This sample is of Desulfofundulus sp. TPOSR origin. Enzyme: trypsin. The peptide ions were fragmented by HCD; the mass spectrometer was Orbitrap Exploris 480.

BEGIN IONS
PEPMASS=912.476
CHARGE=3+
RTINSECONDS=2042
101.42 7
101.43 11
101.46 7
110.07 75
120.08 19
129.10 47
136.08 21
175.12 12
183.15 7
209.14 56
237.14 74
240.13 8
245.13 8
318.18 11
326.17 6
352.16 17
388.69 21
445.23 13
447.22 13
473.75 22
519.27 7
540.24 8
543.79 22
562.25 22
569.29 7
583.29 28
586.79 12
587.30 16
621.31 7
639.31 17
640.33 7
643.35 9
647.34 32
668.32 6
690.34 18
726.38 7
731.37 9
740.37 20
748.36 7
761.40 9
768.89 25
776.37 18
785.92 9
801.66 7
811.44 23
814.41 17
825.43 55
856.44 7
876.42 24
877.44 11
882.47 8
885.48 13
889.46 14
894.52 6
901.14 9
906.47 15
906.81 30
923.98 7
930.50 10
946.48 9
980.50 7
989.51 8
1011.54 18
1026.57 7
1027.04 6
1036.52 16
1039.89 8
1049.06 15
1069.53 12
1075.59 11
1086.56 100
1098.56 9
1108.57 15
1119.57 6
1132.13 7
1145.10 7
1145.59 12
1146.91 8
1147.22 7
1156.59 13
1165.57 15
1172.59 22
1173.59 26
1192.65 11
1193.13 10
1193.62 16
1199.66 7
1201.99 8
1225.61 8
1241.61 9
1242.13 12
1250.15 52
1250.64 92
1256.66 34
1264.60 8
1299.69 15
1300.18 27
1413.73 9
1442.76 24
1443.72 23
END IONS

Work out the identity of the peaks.
318.18 is y3 +NGK, 447.22 is y4 +E, 562.25 is y5 +D, 690.34 is y6 +K, 876.42 is y7 +W, 989.51 is y8 +I, 1086.56 is y9 +P, 543.79 is y9++, 1199.66 is y10 +L, 1256.66 is y11 +G, 1442.76 is y12 +W, 785.92 is y13++ +K, 923.98 is y15++ +FE, 1049.06 is y17++ +HL, 1192.65 is y20++ +STV, 1250.15 is y21++ +D, 1299.69 is y22++ +V, 237.14 is b2 +HV, 352.16 is b3 +D, 540.24 is b5 +ST, 639.31 is b6 +V, 776.37 is b7 +H, 388.69 is b7++, 889.46 is b8 +L, 445.23 is b8++, 1036.52 is b9 +F, 1165.57 is b10 +E, 583.29 is b10++, 647.34 is b11++ +K, 740.37 is b12++ +W, 768.89 is b13++ +G, 825.43 is b14++ +L, 930.50 is b16++ +PI, 1145.10 is b19++ +WKD, 129.10 is y1-H2O, 1069.53 is y9-NH3, 1241.61 is y21-NH3++, 621.31 is b6-H2O, 731.37 is b12-H2O++, 209.14 is a2, 906.47 is parent-H2O+++, 906.81 is parent-NH3+++, 110.07 is immonium H, 120.08 is immonium F, 1250.64 is y21++ iso1

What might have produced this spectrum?
HVDSTVHLFEKWGLPIWKDENGK
Assignment confidence: very high, 99%

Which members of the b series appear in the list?
b2, b3, b5, b6, b7, b8, b9, b10, b11, b12, b13, b14, b16 and b19.

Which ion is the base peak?
m/z 1086.56, ion y9, the last 9 residues (PIWKDENGK), charge 1+.

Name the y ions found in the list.
y3, y4, y5, y6, y7, y8, y9, y10, y11, y12, y13, y15, y17, y20, y21 and y22.